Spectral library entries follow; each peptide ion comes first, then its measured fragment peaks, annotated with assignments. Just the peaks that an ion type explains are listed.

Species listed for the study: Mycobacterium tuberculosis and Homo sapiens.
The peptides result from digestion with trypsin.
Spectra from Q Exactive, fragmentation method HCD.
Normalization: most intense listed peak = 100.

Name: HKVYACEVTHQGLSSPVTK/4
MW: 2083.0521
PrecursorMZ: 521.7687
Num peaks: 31
101.071 16 imm(Q)
102.055 8 imm(E)
110.071 100 imm(H)
129.102 77 y1-H2O
130.086 32 y1-NH3
136.075 70 imm(Y)
147.112 30 y1
169.133 7 int. PV-CO
173.128 8 int. VT-CO
175.053 5 int. AC
183.113 6 int. VT-H2O
197.128 7 int. PV
201.122 9 int. VT
230.148 6 y2-H2O
248.159 29 y2
266.158 21 b2
298.172 8 int. PVT
347.220 7 b3-H2O
351.671 7 b6^2+
365.228 7 b3
416.191 5 b7^2+
444.279 22 y4
531.312 8 y5
577.802 5 y11^2+
599.333 5 b5
618.343 17 y6
627.340 6 y12^2+
677.317 9 b12^2+
691.858 6 y13^2+
743.362 5 y14^2+
788.444 21 y8
Probability: 0.99